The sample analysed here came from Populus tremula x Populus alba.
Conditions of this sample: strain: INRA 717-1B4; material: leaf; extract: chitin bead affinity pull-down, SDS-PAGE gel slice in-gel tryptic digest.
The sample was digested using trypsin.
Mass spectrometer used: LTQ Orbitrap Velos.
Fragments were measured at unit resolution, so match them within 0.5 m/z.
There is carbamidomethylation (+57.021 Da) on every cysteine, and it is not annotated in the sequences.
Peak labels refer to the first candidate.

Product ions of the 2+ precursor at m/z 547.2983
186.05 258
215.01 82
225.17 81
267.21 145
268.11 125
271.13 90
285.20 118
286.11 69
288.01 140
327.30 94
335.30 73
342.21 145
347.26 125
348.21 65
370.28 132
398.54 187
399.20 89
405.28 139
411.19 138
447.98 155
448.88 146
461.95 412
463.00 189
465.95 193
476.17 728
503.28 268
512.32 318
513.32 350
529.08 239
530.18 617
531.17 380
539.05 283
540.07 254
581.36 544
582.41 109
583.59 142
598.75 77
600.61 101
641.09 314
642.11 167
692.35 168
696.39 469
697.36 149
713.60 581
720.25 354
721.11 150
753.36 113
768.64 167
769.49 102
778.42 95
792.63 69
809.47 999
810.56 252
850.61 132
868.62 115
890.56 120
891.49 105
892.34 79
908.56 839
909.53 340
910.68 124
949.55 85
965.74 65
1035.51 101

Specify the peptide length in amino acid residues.
It has 10 residues.

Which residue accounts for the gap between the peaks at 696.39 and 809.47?
Taking the difference yields 113.08, in agreement with leucine or isoleucine (L/I), residue mass 113.08.

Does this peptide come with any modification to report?
Nope.

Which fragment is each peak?
ion	m/z
y_5	581.36
y_6 +D	696.39
y_7 +I	809.47
y_7(2+)	405.28
y_8 +V	908.56
b_3 +GKV	285.20
b_5 +ID	513.32
b_8 +EFT	890.56
y_7-NH3	792.63
b_3-H2O	267.21
a_4	370.28
y_5 13C	582.41
y_6 13C	697.36
y_7 13C	810.56
y_8 13C	909.53

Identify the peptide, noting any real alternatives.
{"GKVIDEFTGK": "99%"}

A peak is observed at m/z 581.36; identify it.
m/z 581.36 is labelled y_5, which refers to the last 5 residues (EFTGK), charge 1+.